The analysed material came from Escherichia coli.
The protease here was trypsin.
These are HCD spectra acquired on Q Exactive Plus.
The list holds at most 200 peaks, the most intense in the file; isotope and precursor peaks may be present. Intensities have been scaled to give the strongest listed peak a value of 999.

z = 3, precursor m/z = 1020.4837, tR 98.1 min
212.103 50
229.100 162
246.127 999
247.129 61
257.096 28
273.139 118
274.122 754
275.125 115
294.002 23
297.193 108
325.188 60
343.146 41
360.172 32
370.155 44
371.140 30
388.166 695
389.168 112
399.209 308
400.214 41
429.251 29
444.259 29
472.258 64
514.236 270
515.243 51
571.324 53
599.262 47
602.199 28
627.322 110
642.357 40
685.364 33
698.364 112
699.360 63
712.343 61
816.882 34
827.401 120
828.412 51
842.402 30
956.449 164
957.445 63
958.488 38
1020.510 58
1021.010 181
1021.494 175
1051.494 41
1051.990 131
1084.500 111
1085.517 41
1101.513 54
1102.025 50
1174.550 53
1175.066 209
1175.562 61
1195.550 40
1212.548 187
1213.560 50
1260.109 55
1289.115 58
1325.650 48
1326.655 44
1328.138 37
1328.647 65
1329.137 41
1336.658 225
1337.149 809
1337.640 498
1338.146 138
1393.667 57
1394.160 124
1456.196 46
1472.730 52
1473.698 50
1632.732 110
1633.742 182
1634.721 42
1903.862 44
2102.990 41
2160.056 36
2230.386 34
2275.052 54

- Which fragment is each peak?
  399.209: y3 | 514.236: y4 | 627.322: y5 | 698.364: y6 | 827.401: y7 | 956.449: y8 | 1084.500: y9 | 1212.548: y10 | 1325.650: y11 | 1472.730: y12 | 1632.732: y13 | 816.882: y13^2+ | 1051.494: y18^2+ | 1174.550: y20^2+ | 1336.658: y24^2+ | 1393.667: y25^2+ | 274.122: b2 | 388.166: b3 | 599.262: b6 | 712.343: b7 | 958.488: b9 | 1195.550: y10-NH3 | 1328.138: y24-NH3^2+ | 370.155: b3-H2O | 371.140: b3-NH3 | 842.402: b8-NH3 | 246.127: a2 | 360.172: a3 | 212.103: internal-NP | 325.188: internal-LNP | 472.258: internal-PGGIF | 571.324: internal-PGGIFV | 247.129: a2 iso1 | 275.125: b2 iso1 | 389.168: b3 iso1 | 400.214: y3 iso1 | 515.243: y4 iso1 | 957.445: y8 iso1 | 1213.560: y10 iso1 | 1326.655: y11 iso1 | 1328.647: y24-NH3^2+ iso1 | 1329.137: y24-NH3^2+ iso2 | 1394.160: y25^2+ iso1 | 1633.742: y13 iso1

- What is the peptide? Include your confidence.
  1. C(cam)LNPGGIFVAQNGVC(cam)FLQQEEAIDSHR | confident, 99%